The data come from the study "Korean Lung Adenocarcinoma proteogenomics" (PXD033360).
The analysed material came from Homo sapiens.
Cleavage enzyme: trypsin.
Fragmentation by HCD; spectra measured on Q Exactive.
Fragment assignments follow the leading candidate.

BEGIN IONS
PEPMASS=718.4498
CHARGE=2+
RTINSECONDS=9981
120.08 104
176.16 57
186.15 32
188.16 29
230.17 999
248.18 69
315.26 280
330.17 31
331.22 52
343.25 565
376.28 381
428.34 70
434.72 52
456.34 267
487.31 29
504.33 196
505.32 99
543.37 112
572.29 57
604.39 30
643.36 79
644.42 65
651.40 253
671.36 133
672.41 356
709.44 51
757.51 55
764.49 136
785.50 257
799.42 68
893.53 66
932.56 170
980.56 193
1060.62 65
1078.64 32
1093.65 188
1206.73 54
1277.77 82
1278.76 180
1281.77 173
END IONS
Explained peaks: 230.17 intact tag, 343.25 b1, 376.28 y1, 672.41 b4, 315.26 a1, 456.34 b2, 785.50 b5, 651.40 y3, 504.33 y2, 980.56 y6, 1093.65 y7, 932.56 b6, 764.49 y4, 543.37 b3, 120.08 F immonium, 428.34 a2, 893.53 y5, 1060.62 b7, 644.42 a4, 757.51 a5, 709.44 prec-18^2+, 330.17 internal ISE, 487.31 y2-17
First choice: (+229.16)-LISELFQK(+229.16)
Estimated confidence: high, 99%
Close rivals: none
Mods: a TMT 6/10/11-plex tag on the N-terminus and a TMT 6/10/11-plex tag on K8; Calculated monoisotopic mass: 1434.8852 Da; Matched intensity: 79%; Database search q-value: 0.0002; Protein match: Protein polybromo-1 (PBRM1, Q86U86); Species: Homo sapiens; Measured neutral mass: 1434.885 Da; Order not fixed by the main ion series: none